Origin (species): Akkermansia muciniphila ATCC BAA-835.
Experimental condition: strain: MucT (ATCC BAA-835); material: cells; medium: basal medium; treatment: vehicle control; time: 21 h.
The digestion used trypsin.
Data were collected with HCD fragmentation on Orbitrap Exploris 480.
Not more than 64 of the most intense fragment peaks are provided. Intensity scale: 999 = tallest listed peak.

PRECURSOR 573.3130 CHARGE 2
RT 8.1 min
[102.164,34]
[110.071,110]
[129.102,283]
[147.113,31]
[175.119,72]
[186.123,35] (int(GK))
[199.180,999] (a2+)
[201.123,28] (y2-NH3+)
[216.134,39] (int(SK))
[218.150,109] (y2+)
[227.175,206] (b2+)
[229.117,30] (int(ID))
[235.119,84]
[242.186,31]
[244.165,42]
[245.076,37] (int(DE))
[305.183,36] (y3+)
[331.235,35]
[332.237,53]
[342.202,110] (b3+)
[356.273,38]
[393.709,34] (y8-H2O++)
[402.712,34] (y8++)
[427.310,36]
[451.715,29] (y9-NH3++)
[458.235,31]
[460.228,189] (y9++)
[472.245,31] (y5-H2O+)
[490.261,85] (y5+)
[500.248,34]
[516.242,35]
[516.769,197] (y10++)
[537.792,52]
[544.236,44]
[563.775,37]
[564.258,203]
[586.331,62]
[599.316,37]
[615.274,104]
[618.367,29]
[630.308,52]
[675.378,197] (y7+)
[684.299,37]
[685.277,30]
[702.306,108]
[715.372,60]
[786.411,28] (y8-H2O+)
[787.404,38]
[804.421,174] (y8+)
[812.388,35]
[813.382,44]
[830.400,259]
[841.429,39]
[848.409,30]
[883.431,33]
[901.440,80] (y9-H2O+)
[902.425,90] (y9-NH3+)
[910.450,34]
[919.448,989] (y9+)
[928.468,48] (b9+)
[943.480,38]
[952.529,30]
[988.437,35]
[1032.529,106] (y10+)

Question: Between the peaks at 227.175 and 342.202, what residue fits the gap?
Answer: The gap is 115.027, which matches aspartate (D), residue mass 115.027.

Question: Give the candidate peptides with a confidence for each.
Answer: LIDEGKNASKA - 0.99

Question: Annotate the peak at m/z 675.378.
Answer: m/z 675.378 is assigned as y7+, that is, the last 7 residues (GKNASKA), charge 1+.